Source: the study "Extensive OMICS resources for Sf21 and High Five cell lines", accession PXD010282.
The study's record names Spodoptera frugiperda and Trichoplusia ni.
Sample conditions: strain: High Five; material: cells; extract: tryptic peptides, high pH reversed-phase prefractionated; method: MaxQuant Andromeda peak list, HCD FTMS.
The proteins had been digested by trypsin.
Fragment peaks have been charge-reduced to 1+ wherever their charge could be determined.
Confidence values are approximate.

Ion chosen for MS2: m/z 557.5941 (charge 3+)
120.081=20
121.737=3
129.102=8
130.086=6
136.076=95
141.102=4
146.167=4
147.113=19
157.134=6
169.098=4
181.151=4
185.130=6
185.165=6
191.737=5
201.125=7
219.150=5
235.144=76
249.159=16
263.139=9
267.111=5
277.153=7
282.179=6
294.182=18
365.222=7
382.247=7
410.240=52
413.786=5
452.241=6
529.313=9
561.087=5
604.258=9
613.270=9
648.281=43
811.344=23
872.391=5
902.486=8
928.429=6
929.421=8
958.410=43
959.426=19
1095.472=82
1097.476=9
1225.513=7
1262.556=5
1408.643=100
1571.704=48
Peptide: VYLAEHFDDESAFK
Assignment confidence: secure, 99%
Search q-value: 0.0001; Protein match: Calnexin (LOC113508548, A0A7E5X4Y7); Location: 56-69; Precursor neutral mass: 1669.760 Da; Stretches of unproven order: A4-E5, D8-S11
Peak labels: y1 at 147.113; y2 at 294.182; y3 at 365.222; y7 at 811.344; y8 at 958.410; y9 at 1095.472; y11++ at 648.281; y12 at 1408.643; y13 at 1571.704; b2 at 263.139; y1-H2O at 129.102; y1-NH3 at 130.086; y2-NH3 at 277.153; y10-NH3++ at 604.258; a2 at 235.144; LA-CO internal at 157.134; LA internal at 185.130; EH internal at 267.111; immonium F at 120.081; immonium Y at 136.076